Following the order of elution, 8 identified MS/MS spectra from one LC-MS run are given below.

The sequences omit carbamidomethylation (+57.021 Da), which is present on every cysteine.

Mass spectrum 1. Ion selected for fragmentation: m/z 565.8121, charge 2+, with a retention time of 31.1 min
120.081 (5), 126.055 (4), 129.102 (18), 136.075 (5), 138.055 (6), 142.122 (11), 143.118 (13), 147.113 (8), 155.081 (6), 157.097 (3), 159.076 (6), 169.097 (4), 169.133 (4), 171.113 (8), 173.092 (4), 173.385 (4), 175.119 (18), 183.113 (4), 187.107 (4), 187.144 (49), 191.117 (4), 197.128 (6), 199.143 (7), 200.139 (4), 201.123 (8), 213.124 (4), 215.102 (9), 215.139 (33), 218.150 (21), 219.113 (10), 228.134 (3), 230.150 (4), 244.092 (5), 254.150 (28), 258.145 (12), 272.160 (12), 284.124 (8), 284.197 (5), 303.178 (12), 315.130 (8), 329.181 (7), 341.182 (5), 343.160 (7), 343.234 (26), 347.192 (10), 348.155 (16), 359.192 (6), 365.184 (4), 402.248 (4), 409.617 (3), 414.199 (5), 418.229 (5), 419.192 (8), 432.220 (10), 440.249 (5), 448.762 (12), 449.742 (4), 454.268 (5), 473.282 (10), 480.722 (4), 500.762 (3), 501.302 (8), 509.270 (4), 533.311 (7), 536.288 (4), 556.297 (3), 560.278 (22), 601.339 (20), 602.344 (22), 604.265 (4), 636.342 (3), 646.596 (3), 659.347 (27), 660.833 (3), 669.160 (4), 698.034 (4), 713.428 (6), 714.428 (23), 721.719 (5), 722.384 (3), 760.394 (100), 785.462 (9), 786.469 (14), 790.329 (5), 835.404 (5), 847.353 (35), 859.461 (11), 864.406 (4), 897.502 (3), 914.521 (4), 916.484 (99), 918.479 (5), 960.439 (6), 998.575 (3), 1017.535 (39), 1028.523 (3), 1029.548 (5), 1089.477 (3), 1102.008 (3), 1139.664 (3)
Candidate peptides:
- ITGVTVQEQR (confidence 99%)
Modified residues: none; Elemental formula: C47H83N15O17; Intensity explained: 51%
Ion assignments: 129.10 is internal GV-CO, 157.10 is internal GV, 159.08 is internal TG, 175.12 is y1, 183.11 is internal VT-H2O, 187.14 is a2, 197.13 is b2-H2O, 200.14 is internal VQ-CO, 201.12 is internal VT, 215.14 is b2, 228.13 is internal VQ, 254.15 is b3-H2O, 258.15 is internal TGV, 272.16 is b3, 303.18 is y2, 329.18 is internal TVQ, 359.19 is internal TGVT, 432.22 is y3, 449.74 is y8-H2O²⁺, 454.27 is b5-H2O, 509.27 is y9²⁺, 560.28 is y4, 659.35 is y5, 760.39 is y6, 859.46 is y7, 916.48 is y8, 1017.54 is y9
Likely also present: VDQAIQAQVR, charge 2, m/z 564.31; its peaks: 215.10 is b2, 343.16 is b3, 402.25 is y3, 414.20 is b4, 473.28 is y4, 601.34 is y5, 714.43 is y6, 785.46 is y7

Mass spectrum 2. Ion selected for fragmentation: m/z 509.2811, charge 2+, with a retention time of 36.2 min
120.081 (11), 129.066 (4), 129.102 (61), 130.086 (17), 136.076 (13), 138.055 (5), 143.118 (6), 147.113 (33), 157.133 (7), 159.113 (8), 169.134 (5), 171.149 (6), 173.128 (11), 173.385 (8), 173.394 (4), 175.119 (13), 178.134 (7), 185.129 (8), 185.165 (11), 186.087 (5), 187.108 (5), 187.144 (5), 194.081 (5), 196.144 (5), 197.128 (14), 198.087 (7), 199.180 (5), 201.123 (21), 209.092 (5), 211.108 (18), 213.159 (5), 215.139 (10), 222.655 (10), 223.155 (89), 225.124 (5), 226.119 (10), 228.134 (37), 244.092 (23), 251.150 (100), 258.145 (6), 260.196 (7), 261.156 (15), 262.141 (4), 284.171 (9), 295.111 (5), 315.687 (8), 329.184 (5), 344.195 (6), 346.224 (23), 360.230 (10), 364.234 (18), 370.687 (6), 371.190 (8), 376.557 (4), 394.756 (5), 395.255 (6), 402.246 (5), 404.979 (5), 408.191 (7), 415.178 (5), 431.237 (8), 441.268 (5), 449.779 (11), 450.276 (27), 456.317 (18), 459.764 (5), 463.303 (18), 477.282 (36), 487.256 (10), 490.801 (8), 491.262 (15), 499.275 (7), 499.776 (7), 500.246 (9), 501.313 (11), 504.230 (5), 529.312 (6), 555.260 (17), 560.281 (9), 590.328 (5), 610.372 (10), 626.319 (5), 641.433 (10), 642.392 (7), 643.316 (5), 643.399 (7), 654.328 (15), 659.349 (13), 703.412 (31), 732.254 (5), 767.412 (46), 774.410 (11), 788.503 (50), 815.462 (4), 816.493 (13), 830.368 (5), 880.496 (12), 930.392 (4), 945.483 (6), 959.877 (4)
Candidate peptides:
- HLIVFM(ox)NK (confidence 99%)
Modified residues: oxidation on M6; Elemental formula: C47H76N12O11S; Intensity explained: 47%
Ion assignments: 120.08 is imm F, 129.10 is y1-H2O, 130.09 is y1-NH3, 147.11 is y1, 223.16 is a2, 251.15 is b2, 261.16 is y2, 344.20 is y3-CH4SO, 346.22 is b3-H2O, 360.23 is internal IVF, 364.23 is b3, 408.19 is y3, 463.30 is b4, 477.28 is p-CH4SO²⁺, 491.26 is y4-CH4SO, 555.26 is y4, 590.33 is y5-CH4SO, 610.37 is b5, 654.33 is y5, 703.41 is y6-CH4SO, 767.41 is y6, 816.49 is y7-CH4SO, 880.50 is y7

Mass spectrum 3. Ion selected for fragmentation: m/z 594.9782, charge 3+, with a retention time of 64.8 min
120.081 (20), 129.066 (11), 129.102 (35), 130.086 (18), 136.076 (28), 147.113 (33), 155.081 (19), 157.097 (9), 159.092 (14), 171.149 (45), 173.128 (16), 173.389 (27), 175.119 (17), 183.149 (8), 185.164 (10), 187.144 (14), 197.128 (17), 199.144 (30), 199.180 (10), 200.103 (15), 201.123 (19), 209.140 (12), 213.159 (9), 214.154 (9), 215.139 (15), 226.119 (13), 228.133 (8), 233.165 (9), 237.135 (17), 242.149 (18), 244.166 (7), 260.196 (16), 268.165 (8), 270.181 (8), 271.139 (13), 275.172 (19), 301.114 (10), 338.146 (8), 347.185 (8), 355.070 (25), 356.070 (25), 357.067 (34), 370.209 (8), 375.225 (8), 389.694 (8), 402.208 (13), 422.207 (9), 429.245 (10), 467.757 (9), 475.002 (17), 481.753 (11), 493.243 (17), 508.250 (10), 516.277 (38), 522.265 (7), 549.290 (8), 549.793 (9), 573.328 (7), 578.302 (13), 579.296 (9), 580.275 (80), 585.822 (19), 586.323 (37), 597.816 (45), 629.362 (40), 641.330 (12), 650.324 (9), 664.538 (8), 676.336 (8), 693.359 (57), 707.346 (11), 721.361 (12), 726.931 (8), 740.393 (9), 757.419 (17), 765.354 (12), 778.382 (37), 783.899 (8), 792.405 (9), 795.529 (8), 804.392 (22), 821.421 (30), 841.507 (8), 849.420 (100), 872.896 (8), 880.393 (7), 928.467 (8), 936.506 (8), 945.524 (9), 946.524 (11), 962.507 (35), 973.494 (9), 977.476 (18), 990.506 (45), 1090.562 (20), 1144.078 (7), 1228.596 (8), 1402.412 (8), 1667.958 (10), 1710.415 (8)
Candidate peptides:
- AGAAVAHEAALQISAM(ox)GAK (confidence 99%)
Modified residues: oxidation on M16; Elemental formula: C75H127N23O25S; Intensity explained: 46%
Ion assignments: 129.07 is b2, 129.10 is y1-H2O, 130.09 is y1-NH3, 147.11 is y1, 200.10 is b3, 201.12 is y2-NH3, 242.15 is internal AAV, 271.14 is b4, 275.17 is y3, 338.15 is internal AHE, 347.19 is y7²⁺, 370.21 is b5, 389.69 is b9²⁺, 402.21 is y8-H2O²⁺, 422.21 is y4, 429.25 is y5-CH4SO, 467.76 is y9²⁺, 481.75 is b11²⁺, 493.24 is y5, 516.28 is y6-CH4SO, 578.30 is b7, 580.28 is y6, 629.36 is y7-CH4SO, 676.34 is y7-NH3, 693.36 is y7, 707.35 is b8, 757.42 is y8-CH4SO, 778.38 is b9, 783.90 is y16-NH3²⁺, 792.41 is y16²⁺, 804.39 is y8-NH3, 821.42 is y8, 849.42 is b10, 962.51 is b11, 1090.56 is b12

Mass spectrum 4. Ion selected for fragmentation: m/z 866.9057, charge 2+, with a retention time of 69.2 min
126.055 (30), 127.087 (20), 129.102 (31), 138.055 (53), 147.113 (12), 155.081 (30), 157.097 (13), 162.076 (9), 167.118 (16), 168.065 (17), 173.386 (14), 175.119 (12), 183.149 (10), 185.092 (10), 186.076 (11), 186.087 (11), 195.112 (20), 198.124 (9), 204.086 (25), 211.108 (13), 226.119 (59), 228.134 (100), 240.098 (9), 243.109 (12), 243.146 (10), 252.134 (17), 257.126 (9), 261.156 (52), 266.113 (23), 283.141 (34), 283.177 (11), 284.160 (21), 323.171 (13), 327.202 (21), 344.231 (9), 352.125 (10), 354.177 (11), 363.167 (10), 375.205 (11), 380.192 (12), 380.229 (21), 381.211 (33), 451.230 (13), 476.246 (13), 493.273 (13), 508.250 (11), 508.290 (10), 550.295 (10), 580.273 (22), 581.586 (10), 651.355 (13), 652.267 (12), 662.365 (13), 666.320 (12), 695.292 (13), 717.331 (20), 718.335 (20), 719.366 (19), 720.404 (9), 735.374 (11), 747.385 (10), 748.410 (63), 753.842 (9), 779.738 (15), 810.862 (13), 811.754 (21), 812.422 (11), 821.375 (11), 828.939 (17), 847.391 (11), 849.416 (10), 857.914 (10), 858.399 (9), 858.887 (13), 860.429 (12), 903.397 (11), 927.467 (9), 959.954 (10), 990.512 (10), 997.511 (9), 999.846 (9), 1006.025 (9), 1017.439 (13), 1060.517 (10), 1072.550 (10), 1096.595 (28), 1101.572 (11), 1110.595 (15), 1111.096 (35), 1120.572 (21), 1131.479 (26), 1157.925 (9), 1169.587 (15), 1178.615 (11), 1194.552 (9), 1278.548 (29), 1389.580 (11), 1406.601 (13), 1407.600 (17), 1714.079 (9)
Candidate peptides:
- INVQFNNGEHGFDNK (confidence 99%)
Modified residues: none; Elemental formula: C75H109N23O25; Intensity explained: 25%
Ion assignments: 129.10 is y1-H2O, 147.11 is y1, 211.11 is b2-NH3, 228.13 is b2, 243.15 is y2-H2O, 261.16 is y2, 327.20 is b3, 375.21 is internal VQF, 580.27 is y5, 695.29 is y12-NH3²⁺, 717.33 is y6, 858.40 is p-NH3²⁺, 903.40 is y8, 1017.44 is y9, 1131.48 is y10, 1278.55 is y11, 1389.58 is y12-NH3, 1406.60 is y12, 1407.60 is y12 iso1

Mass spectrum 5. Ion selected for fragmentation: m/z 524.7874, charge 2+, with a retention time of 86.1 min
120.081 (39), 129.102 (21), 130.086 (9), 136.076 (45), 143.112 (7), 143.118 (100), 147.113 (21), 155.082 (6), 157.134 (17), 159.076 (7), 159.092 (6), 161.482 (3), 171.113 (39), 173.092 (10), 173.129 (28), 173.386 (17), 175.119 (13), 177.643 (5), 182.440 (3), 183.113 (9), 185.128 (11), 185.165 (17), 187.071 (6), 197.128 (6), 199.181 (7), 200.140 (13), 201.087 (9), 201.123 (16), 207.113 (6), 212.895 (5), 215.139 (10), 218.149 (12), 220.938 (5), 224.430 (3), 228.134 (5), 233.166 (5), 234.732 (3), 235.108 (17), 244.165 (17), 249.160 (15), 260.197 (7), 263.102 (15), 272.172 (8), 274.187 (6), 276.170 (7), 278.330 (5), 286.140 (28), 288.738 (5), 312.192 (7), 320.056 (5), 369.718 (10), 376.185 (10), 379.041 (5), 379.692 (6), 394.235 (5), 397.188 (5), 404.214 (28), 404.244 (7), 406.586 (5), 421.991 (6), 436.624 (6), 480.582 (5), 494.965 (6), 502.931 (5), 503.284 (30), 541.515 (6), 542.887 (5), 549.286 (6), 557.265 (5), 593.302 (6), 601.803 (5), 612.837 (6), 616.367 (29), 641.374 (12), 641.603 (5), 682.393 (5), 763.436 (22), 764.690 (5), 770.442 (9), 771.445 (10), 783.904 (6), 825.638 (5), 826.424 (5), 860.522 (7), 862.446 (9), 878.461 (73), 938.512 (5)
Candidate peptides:
- AVDFLVGEAK (confidence 99%)
Modified residues: none; Elemental formula: C48H77N11O15; Intensity explained: 52%
Ion assignments: 120.08 is imm F, 129.10 is y1-H2O, 130.09 is y1-NH3, 143.12 is a2, 147.11 is y1, 159.08 is internal GE-CO, 171.11 is b2, 173.09 is internal EA-CO, 187.07 is internal GE, 200.14 is y2-H2O, 201.09 is internal EA, 201.12 is y2-NH3, 218.15 is y2, 235.11 is internal DF-CO, 263.10 is internal DF, 286.14 is b3, 376.19 is internal DFL, 404.21 is y4, 503.28 is y5, 616.37 is y6, 763.44 is y7, 878.46 is y8

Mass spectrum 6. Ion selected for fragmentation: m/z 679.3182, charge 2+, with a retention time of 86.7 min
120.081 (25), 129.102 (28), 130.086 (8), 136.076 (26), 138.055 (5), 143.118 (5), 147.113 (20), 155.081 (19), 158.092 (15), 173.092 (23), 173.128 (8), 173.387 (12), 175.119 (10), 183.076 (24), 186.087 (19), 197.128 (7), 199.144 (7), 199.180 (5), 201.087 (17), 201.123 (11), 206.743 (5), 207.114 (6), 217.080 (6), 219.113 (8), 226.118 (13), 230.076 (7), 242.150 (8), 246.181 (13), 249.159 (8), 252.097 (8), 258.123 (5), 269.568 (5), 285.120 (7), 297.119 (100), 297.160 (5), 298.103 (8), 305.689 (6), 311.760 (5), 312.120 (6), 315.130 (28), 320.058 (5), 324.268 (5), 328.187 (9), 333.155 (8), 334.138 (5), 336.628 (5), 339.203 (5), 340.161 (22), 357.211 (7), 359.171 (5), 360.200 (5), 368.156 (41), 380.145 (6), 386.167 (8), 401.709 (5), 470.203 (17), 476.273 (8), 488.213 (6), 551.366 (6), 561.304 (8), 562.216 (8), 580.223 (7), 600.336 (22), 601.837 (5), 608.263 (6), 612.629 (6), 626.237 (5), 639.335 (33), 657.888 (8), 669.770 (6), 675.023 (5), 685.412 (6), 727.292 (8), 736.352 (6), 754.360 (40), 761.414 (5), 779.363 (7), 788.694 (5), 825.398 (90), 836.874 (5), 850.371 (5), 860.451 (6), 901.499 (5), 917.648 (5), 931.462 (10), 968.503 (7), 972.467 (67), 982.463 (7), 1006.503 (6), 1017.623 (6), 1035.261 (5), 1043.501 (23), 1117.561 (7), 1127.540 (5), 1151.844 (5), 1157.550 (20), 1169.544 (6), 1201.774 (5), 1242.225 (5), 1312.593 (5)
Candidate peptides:
- EANAFADYTEVK (confidence 99%)
Modified residues: none; Elemental formula: C60H88N14O22; Intensity explained: 59%
Ion assignments: 120.08 is imm F, 129.10 is y1-H2O, 130.09 is y1-NH3, 136.08 is imm Y, 147.11 is y1, 158.09 is internal AN-CO, 173.09 is a2, 183.08 is b2-H2O, 186.09 is internal AN, 201.09 is b2, 219.11 is internal AF, 246.18 is y2, 297.12 is b3-H2O, 298.10 is b3-NH3, 315.13 is b3, 333.16 is internal NAF, 334.14 is internal FAD, 357.21 is y3-H2O, 368.16 is b4-H2O, 380.15 is internal DYT, 386.17 is b4, 476.27 is y4, 639.34 is y5, 736.35 is y6-H2O, 754.36 is y6, 825.40 is y7, 972.47 is y8, 1043.50 is y9, 1157.55 is y10

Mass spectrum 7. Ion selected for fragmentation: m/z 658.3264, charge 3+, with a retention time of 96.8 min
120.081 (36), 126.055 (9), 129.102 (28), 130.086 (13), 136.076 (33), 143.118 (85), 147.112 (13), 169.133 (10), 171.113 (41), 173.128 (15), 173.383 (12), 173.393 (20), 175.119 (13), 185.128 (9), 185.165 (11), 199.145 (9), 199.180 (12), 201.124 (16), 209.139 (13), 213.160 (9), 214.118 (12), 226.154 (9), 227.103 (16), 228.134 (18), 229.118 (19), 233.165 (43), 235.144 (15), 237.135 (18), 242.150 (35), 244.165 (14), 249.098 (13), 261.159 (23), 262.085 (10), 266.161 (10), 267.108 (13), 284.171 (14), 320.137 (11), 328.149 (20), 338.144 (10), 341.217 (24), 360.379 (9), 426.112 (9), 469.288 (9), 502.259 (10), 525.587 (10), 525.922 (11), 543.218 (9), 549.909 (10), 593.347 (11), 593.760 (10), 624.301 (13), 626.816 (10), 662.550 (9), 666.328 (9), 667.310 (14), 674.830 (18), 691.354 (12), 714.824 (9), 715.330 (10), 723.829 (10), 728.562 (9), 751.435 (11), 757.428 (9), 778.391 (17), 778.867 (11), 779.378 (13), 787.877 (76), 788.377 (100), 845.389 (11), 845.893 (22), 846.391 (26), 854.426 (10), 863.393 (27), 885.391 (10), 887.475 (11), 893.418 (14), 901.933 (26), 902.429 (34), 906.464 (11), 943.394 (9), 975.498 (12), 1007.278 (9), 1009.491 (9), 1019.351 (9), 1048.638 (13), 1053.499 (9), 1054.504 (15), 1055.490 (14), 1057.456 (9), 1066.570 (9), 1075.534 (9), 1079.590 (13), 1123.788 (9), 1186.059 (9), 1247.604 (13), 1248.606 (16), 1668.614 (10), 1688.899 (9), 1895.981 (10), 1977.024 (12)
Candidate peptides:
- GLLDPETPKEDSPFYHK (confidence 99%)
Modified residues: none; Elemental formula: C90H133N21O29; Intensity explained: 39%
Ion assignments: 120.08 is imm F, 129.10 is y1-H2O, 130.09 is y1-NH3, 136.08 is imm Y, 143.12 is a2, 147.11 is y1, 171.11 is b2, 266.16 is y2-H2O, 284.17 is y2, 328.15 is internal PET, 624.30 is y10²⁺, 674.83 is y11²⁺, 691.35 is y5, 778.39 is y6, 778.87 is y13-H2O²⁺, 787.88 is y13²⁺, 788.38 is y13²⁺ iso1, 893.42 is y7, 901.93 is y15²⁺, 902.43 is y15²⁺ iso1, 1247.60 is y10, 1248.61 is y10 iso1

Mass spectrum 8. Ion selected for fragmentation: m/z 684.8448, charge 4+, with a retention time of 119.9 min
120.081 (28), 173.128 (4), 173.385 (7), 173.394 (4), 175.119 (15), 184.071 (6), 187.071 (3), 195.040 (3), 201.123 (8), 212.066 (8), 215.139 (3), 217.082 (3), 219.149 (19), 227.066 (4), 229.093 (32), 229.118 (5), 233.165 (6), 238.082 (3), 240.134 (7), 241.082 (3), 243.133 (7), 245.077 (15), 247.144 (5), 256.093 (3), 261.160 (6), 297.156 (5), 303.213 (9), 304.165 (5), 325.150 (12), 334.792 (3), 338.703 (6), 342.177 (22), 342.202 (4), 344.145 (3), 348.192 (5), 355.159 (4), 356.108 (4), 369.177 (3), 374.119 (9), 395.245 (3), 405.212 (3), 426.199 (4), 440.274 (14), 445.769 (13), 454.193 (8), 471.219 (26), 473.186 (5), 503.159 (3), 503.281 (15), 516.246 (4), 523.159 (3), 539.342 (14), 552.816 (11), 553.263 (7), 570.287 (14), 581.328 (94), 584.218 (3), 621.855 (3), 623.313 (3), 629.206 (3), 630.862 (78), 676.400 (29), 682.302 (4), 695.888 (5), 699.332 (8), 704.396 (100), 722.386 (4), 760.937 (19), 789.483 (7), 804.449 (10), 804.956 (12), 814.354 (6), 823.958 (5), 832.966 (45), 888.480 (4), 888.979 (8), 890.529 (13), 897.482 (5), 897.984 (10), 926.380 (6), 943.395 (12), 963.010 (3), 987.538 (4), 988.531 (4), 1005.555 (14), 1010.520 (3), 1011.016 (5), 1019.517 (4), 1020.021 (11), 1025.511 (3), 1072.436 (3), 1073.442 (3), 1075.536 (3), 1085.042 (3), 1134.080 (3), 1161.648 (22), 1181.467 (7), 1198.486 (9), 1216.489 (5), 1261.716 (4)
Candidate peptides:
- NNLEVEDEEGSLFVGVDTIHVHKR (confidence 99%)
Modified residues: none; Elemental formula: C118H186N34O41; Intensity explained: 90%
Ion assignments: 120.08 is imm F, 173.13 is internal SL-CO, 175.12 is y1, 187.07 is internal EG, 201.12 is internal SL, 212.07 is b2-NH3, 215.14 is internal TI, 217.08 is internal DT, 219.15 is internal FV-CO, 227.07 is internal ED-H2O, 229.09 is b2, 229.12 is internal EV, 233.17 is internal LF-CO, 243.13 is internal LE, 245.08 is internal ED, 247.14 is internal FV, 261.16 is internal LF, 303.21 is y2, 304.17 is internal FVG, 325.15 is b3-NH3, 338.70 is y5²⁺, 342.18 is b3, 342.20 is internal LEV, 344.15 is internal VED, 348.19 is internal SLF, 356.11 is internal EDE-H2O, 374.12 is internal EDE, 395.25 is y6²⁺, 405.21 is internal GSLF, 440.27 is y3, 445.77 is y7²⁺, 454.19 is b4-NH3, 471.22 is b4, 473.19 is internal EVED, 503.16 is internal EDEE, 503.28 is y8²⁺, 539.34 is y4, 552.82 is y9²⁺, 553.26 is b5-NH3, 570.29 is b5, 581.33 is y10²⁺, 621.86 is y11-H2O²⁺, 630.86 is y11²⁺, 676.40 is y5, 682.30 is b6-NH3, 695.89 is y12-NH3²⁺, 699.33 is b6, 704.40 is y12²⁺, 760.94 is y13²⁺, 789.48 is y6, 804.45 is y14²⁺, 804.96 is y14²⁺ iso1, 814.35 is b7, 823.96 is y15-H2O²⁺, 832.97 is y15²⁺, 888.48 is y16-H2O²⁺, 888.98 is y16-NH3²⁺, 890.53 is y7, 897.48 is y16²⁺, 897.98 is y16²⁺ iso1, 926.38 is b8-NH3, 943.40 is b8, 987.54 is y8-H2O, 988.53 is y8-NH3, 1005.56 is y8, 1010.52 is y18-H2O²⁺, 1011.02 is y18-NH3²⁺, 1019.52 is y18²⁺, 1072.44 is b9, 1073.44 is b9 iso1, 1075.54 is y19-NH3²⁺, 1161.65 is y10, 1198.49 is b11-H2O, 1216.49 is b11

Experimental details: Fecal microbes isolated by differential centrifugation; triflic acid protein extraction, reduction, alkylation, trypsin digestion (or FP-probe streptavidin enrichment); C18 desalting; 4 h nano C18 gradient; Orbitrap Fusion DDA, MS1 120K, MS2 30K. Sample conditions: organism: human gut microbiota; material: fecal microbes (stool). Digestion of the proteins employed trypsin. The peptide ions were fragmented by HCD; the mass spectrometer was Orbitrap Fusion.